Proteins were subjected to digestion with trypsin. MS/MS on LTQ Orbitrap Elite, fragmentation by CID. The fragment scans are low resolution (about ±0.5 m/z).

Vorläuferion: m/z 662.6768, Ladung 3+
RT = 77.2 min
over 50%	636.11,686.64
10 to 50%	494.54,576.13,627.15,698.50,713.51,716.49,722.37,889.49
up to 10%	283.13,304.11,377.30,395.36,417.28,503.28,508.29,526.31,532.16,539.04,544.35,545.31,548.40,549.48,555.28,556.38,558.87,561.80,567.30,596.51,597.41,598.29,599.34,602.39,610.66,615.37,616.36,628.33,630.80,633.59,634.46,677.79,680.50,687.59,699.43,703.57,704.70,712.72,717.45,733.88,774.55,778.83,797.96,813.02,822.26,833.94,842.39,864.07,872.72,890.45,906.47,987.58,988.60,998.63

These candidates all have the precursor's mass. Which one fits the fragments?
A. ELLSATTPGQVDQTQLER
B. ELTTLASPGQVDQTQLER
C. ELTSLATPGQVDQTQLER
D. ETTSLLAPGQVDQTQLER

(C)

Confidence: 0.99
Peak assignments: [(304.11, "y2"), (417.28, "y3"), (545.31, "y4"), (889.49, "y7"), (988.60, "y8"), (558.87, "y9 2+"), (636.11, "y11 2+"), (686.64, "y12 2+"), (544.35, "b5"), (615.37, "b6"), (716.49, "b7"), (998.63, "b10"), (526.31, "b5-H2O"), (698.50, "b7-H2O"), (677.79, "y12-NH3 2+ or y12-H2O 2+"), (616.36, "b6 13C"), (699.43, "b7-H2O 13C"), (717.45, "b7 13C"), (890.45, "y7 13C")]